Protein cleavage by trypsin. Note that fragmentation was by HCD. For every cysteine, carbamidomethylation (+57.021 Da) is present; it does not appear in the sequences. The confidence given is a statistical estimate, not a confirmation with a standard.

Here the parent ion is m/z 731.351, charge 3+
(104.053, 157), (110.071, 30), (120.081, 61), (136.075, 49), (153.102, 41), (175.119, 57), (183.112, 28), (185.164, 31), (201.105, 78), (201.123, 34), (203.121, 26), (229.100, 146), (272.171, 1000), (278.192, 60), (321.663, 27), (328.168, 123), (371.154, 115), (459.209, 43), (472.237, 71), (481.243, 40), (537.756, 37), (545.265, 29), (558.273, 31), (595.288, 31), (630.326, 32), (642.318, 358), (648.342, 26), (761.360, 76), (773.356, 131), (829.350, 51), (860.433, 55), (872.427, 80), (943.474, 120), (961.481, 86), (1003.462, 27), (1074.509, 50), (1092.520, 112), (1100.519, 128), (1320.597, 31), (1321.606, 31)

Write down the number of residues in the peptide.
20 residues in total.

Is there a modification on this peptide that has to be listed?
No.

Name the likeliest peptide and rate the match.
  MPFSIGQVTMPMVMPSADPR [almost certain]

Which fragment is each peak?
104.053 [imm M], 120.081 [imm F], 175.119 [y1], 183.112 [int(SI-H2O)], 201.105 [a2], 201.123 [int(SI)], 229.100 [b2], 272.171 [y2], 321.663 [y6++], 328.168 [int(PMV)], 371.154 [int(PSAD)], 459.209 [int(MPMV)], 545.265 [y5], 558.273 [b5-H2O], 630.326 [int(PFSIGQ)], 642.318 [y6], 761.360 [b7], 773.356 [y7], 860.433 [b8], 872.427 [y8], 943.474 [b9-H2O], 961.481 [b9], 1003.462 [y9], 1074.509 [b10-H2O], 1092.520 [b10], 1100.519 [y10], 1320.597 [b12], 1321.606 [b12 iso1]

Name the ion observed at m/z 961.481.
That peak, m/z 961.481, is b9: the first 9 residues (MPFSIGQVT), charge 1+.